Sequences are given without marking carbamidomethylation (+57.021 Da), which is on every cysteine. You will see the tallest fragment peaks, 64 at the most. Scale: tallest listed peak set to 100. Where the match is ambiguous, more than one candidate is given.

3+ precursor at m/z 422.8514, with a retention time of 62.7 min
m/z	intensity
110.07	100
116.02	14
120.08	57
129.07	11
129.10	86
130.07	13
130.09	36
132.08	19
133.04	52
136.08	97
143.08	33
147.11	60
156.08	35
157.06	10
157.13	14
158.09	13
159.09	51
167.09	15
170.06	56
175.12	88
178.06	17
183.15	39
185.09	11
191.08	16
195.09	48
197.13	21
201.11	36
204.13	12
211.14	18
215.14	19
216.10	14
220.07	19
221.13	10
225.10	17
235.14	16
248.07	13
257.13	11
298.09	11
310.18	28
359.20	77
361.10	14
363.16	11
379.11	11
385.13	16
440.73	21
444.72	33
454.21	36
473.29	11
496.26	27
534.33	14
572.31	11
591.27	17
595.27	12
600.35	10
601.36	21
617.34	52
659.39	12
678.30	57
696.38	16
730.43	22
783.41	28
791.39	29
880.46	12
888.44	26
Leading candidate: CSMPLSHCFK [confident, 99%]
Elemental formula: C53H83N15O15S3
Monoisotopic mass: 1265.5355 Da
Backbone bonds with an ion: 7 of 9
Protein match: 2',5'-phosphodiesterase 12 (Pde12, Q3TIU4)
Residues: 529-538
Organism: Mus musculus
Neutral mass: 1265.532 Da
Ions assigned:
  110.07 immonium H
  120.08 immonium F
  129.10 y1-H2O+
  130.09 y1-NH3+
  133.04 a1+
  147.11 y1+
  220.07 a2+
  248.07 b2+
  361.10 b3-H2O+
  379.11 b3+
  385.13 internal SHC
  444.72 y7++
  454.21 y3+
  591.27 y4+
  595.27 internal PLSHC
  678.30 y5+
  791.39 y6+
  888.44 y7+

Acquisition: The origin of the sample is Mus musculus. The proteins underwent trypsin digestion. Instrument: Orbitrap Exploris 480 (fragmentation by HCD).